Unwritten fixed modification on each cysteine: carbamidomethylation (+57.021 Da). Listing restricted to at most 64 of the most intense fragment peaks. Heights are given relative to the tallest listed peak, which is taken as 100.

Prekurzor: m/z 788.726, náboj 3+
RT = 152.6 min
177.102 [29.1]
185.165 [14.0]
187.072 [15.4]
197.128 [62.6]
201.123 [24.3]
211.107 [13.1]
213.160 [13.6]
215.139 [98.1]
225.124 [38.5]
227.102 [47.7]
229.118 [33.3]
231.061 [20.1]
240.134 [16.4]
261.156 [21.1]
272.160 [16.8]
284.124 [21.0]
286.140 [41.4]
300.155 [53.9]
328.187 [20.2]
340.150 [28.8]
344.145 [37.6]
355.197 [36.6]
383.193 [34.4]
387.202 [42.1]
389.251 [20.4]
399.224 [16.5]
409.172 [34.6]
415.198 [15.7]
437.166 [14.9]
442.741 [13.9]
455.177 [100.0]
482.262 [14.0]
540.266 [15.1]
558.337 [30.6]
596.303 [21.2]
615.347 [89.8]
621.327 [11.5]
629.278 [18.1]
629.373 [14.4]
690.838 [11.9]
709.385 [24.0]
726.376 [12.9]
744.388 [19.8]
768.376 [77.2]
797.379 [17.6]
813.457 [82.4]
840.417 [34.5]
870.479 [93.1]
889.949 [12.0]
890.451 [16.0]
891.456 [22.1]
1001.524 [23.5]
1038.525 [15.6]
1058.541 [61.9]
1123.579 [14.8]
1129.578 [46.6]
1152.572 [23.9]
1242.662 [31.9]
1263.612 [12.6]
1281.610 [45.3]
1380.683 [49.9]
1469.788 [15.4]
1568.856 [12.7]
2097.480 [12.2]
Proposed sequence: ELDDLVDAIVENFFEPEKNK (confidence 99%)
Mods: none | Share of listed intensity explained: 44% | Bond coverage: 11 of 19 | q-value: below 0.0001 | Precursor neutral mass: 2363.156 Da
Annotated peaks: 215.14 a2 | 225.12 b2-18 | 261.16 y2 | 286.14 int VDA | 300.16 int DAI | 328.19 int DLV | 340.15 b3-18 | 344.15 int LDD | 355.20 int PEK | 389.25 y3 | 399.22 int LVDA | 455.18 b4-18 | 615.35 y5 | 690.84 y11^2+ | 726.38 y6-18 | 744.39 y6 | 840.42 y14^2+ | 889.95 y15^2+ | 890.45 y15^2+ iso1 | 891.46 y7 | 1038.53 y8 | 1152.57 y9 | 1263.61 y10-18 | 1281.61 y10 | 1380.68 y11

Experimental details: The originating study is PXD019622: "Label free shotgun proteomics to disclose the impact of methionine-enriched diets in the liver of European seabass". The sample analysed here came from Dicentrarchus labrax. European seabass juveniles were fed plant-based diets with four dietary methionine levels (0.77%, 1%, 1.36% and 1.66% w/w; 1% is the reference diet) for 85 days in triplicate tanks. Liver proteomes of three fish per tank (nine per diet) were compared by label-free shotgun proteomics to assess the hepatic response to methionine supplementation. Sample details: material: liver; time: 85 days of feeding. The proteins had been digested by trypsin. Which instrument? Q Exactive.